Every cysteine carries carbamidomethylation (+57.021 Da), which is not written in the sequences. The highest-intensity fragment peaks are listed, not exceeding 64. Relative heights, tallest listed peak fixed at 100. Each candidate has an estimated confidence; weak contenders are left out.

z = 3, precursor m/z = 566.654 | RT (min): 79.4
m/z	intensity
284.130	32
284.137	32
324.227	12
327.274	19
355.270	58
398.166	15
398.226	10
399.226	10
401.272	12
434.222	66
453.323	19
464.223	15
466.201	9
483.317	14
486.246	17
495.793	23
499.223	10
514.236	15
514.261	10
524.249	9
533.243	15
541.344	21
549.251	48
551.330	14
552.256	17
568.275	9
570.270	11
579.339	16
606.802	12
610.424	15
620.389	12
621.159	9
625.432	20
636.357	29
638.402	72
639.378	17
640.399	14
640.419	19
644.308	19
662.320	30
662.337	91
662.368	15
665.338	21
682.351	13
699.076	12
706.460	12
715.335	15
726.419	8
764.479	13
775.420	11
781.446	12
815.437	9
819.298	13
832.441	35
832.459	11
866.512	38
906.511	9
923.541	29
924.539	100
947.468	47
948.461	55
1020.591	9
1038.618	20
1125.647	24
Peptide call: KLLPWIDGLLDASEK
Match confidence: 0.99
Runners-up: nothing close
Mods: none | Calculated mass: 1696.9400 Da | Cleavages seen: 8 of 14 | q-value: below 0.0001 | Stretches of unproven order: K1-L3, P4-W5, A12-K15
Fragment assignments:
284.130	32	unknown
284.137	32	unknown
324.227	12	int(LLP)
327.274	19	a3
355.270	58	b3
398.166	15	unknown
398.226	10	unknown
399.226	10	int(IDGL)
401.272	12	unknown
434.222	66	y4
453.323	19	unknown
464.223	15	unknown
466.201	9	unknown
483.317	14	unknown
486.246	17	unknown
495.793	23	unknown
499.223	10	unknown
514.236	15	unknown
514.261	10	unknown
524.249	9	unknown
533.243	15	unknown
541.344	21	unknown
549.251	48	y5
551.330	14	unknown
552.256	17	unknown
568.275	9	unknown
570.270	11	unknown
579.339	16	unknown
606.802	12	unknown
610.424	15	unknown
620.389	12	b5-H2O
621.159	9	unknown
625.432	20	unknown
636.357	29	unknown
638.402	72	b5
639.378	17	unknown
640.399	14	unknown
640.419	19	unknown
644.308	19	unknown
662.320	30	unknown
662.337	91	y6
662.368	15	unknown
665.338	21	unknown
682.351	13	int(PWIDGL)
699.076	12	unknown
706.460	12	unknown
715.335	15	unknown
726.419	8	unknown
764.479	13	unknown
775.420	11	y7
781.446	12	unknown
815.437	9	unknown
819.298	13	unknown
832.441	35	y8
832.459	11	unknown
866.512	38	b7
906.511	9	b8-NH3
923.541	29	b8
924.539	100	unknown
947.468	47	y9
948.461	55	unknown
1020.591	9	unknown
1038.618	20	unknown
1125.647	24	unknown

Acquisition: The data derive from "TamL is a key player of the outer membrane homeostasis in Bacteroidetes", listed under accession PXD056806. Taxon: Flavobacterium johnsoniae. Protease: trypsin. Mass spectrometer used: timsTOF Pro.